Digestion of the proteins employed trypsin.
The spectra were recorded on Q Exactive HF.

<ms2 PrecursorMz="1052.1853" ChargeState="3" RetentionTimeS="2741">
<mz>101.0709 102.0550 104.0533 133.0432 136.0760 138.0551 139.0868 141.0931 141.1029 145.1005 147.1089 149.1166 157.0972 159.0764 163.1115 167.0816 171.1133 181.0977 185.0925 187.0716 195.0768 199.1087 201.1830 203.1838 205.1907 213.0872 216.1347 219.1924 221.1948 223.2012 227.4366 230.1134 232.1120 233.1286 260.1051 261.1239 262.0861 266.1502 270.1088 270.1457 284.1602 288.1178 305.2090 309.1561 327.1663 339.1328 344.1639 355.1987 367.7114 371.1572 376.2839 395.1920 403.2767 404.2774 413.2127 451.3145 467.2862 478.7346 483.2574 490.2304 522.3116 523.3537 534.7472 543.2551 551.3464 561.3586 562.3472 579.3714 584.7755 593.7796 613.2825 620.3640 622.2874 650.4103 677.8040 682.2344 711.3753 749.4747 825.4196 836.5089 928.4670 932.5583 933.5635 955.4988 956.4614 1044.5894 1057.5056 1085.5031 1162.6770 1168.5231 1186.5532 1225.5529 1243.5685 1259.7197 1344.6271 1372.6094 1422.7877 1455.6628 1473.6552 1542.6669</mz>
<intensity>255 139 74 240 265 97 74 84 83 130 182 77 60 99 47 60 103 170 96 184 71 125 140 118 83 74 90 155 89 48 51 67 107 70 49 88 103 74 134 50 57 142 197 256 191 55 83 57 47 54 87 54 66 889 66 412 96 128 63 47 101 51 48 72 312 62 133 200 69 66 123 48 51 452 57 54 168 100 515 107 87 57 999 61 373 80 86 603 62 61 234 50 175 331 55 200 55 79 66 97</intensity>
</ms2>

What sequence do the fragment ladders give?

Precursor neutral mass is 3153.534 Da (m/z 1052.1853, charge state 3+).

y fragments, read from the C-terminus, starting with one water and one proton (19.018):
y1 451.3145: +432.2967 = K(+304.21)
y2 579.3714: +128.0569 = Q
y3 650.4103: +71.0389 = A
y4 749.4747: +99.0644 = V
y5 836.5089: +87.0342 = S
y6 933.5635: +97.0546 = P
y8 1162.6770: +229.1135 = possibly Q + T
y9 1259.7197: +97.0427 = P
y10 1422.7877: +163.0680 = Y
Going from the last y ion to the whole peptide (MH+): 1731.75 = a gap, not read here

b ladder, starting at 1.007 for a proton, read from the N-terminus:
b1 404.2774: +403.2701 = V with the terminal +304.21
b2 551.3464: +147.0690 = F
b3 711.3753: +160.0289 = C(+57.02)
b4 825.4196: +114.0443 = N
b5 956.4614: +131.0418 = M
b6 1085.5031: +129.0417 = E
b7 1186.5532: +101.0501 = T
b8 1243.5685: +57.0153 = G
b9 1372.6094: +129.0409 = E
b10 1473.6552: +101.0458 = T

b 1473.6552 plus y 1422.7877 differs from the neutral mass plus two protons by 259.11 = possibly C(+57.02) + V, or M + Q

Reading, N- to C-terminus: [+304.2054]-VFC[+57.0215]NMETGET(259.11 Da)YP(229.1135 Da)PSVAQK[+304.2054] (unresolved stretches are given as masses).

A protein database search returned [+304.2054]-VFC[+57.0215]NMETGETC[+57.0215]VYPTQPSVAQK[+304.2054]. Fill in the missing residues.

The gap of 259.11 is C[+57.0215]V, calculated 259.099.
The gap of 229.1135 is TQ, calculated 229.106.
The whole peptide comes to 3153.539 Da, against 3153.534 measured.

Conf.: 0.99
Annotation: {"y6": 933.5635, "b1": 404.2774, "b6": 1085.5031, "b4": 825.4196, "y3": 650.4103, "y1": 451.3145, "b5": 956.4614, "y9": 1259.7197, "b2": 551.3464, "immonium Y": 136.0760, "internal PTQ-18": 309.1561, "immonium Q": 101.0709, "immonium C(cam)": 133.0432, "b7": 1186.5532, "y2": 579.3714, "b9": 1372.6094, "cleaved tag": 305.2090, "internal PTQ": 327.1663, "internal GE": 187.0716, "b8": 1243.5685, "internal PT-18": 181.0977, "b3": 711.3753, "internal ETG": 288.1178, "immonium E": 102.0550, "internal ETG-18": 270.1088, "y2-17": 562.3472, "internal PT": 199.1087, "internal C[+57.0215]V-28": 232.1120, "y5": 836.5089, "internal TC[+57.0215]": 262.0861, "internal VA": 171.1133, "y7-18^2": 522.3116, "y4": 749.4747, "internal TG": 159.0764, "internal PS": 185.0925, "y6^2": 467.2862, "internal YP": 261.1239, "a1": 376.2839, "a5": 928.4670, "a6": 1057.5056, "y7-17": 1044.5894, "b10-18": 1455.6628, "internal PSV-18": 266.1502, "immonium M": 104.0533, "internal YP-28": 233.1286, "internal TQ": 230.1134, "b10": 1473.6552, "internal PSVAQ": 483.2574, "y8": 1162.6770, "b7-18": 1168.5231, "internal PS-28": 157.0972, "internal PS-18": 167.0816, "internal PSVA": 355.1987, "internal PSV": 284.1602, "y10": 1422.7877, "a2": 523.3537, "b8-18": 1225.5529, "internal C[+57.0215]V": 260.1051, "internal YPTQ": 490.2304}